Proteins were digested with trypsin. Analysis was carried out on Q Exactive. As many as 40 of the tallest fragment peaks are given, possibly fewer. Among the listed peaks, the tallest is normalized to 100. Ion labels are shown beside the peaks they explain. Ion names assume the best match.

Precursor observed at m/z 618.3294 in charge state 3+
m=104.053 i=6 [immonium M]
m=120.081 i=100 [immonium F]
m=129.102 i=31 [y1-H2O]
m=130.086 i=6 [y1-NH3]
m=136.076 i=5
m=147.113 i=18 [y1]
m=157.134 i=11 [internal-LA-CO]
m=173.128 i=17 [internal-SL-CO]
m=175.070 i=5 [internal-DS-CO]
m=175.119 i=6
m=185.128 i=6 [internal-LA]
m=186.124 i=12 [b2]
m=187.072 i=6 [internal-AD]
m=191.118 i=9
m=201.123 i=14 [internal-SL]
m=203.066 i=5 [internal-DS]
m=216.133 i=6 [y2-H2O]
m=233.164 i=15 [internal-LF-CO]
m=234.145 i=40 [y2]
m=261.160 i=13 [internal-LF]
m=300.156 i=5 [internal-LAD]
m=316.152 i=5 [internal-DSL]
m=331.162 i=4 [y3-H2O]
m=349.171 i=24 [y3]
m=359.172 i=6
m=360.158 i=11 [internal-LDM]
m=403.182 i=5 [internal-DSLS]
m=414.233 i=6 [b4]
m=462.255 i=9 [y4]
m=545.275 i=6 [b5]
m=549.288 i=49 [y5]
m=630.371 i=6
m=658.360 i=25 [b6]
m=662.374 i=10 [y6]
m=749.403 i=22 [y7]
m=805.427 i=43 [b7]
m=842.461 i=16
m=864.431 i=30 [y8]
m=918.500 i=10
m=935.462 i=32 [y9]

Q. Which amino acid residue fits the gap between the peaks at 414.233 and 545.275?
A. The gap comes to 131.042. The residue that fits is methionine (M), residue mass 131.040.

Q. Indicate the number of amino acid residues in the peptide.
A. The peptide is 17 residues long.

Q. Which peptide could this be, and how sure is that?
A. GKLDMLFLADSLSIDSK, high, 99%

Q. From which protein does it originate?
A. N-acetyl-S-(2-succino)cysteine monooxygenase (scmK, P54950), residues 50 to 66.

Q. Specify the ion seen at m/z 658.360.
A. m/z 658.360 is assigned as b6, that is, the first 6 residues (GKLDML), charge 1+.